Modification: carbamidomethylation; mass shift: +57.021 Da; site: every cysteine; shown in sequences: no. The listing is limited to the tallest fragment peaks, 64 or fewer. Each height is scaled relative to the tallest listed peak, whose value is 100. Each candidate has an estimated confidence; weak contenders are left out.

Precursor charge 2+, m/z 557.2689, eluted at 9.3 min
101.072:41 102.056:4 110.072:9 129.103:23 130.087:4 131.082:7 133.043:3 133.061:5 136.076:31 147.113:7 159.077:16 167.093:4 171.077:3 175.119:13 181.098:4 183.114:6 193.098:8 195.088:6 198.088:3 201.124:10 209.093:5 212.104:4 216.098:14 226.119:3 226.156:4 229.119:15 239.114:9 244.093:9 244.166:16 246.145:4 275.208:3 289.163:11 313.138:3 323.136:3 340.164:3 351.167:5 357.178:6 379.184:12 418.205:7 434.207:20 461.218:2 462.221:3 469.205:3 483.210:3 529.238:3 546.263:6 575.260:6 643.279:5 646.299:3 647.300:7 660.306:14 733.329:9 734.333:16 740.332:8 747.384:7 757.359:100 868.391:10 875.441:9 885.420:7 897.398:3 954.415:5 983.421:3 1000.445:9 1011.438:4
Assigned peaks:
175.119,y1 +R
289.163,y2 +N
418.205,y3 +E
546.263,y4 +Q
660.306,y5 +N
757.359,y6 +P
379.184,y6++
885.420,y7 +Q
1000.445,y8 +D
229.119,b2 +LD
357.178,b3 +Q
529.238,y4-NH3
643.279,y5-NH3
740.332,y6-NH3
868.391,y7-NH3
434.207,y7-H2O++
983.421,y8-NH3
201.124,a2
212.104,internal PN
216.098,internal DQ-CO
226.119,internal QP
244.093,internal DQ
340.164,internal QPN
469.205,internal PNQE
101.072,imm. Q
102.056,imm. E
Possible identities:
* LDQPNQENR (prob. 99%)
Theoretical neutral mass: 1112.5210 Da | Precursor error: +2.0 ppm | Explained intensity: 56% | From protein: Dystrophin-like (LOC116295253, A0A6P8HTY3) | Protein positions: 3768-3776 | Order not shown by the fragments: none

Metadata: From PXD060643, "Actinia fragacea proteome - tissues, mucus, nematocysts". Organism: Actinia fragacea. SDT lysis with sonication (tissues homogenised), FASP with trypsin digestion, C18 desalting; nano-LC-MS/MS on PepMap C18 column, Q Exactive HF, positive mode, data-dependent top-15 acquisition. Sample details: extract: SDT buffer protein extract, trypsin digest. The protease here was trypsin. The mass spectrometer used was Q Exactive HF, with HCD as the fragmentation method.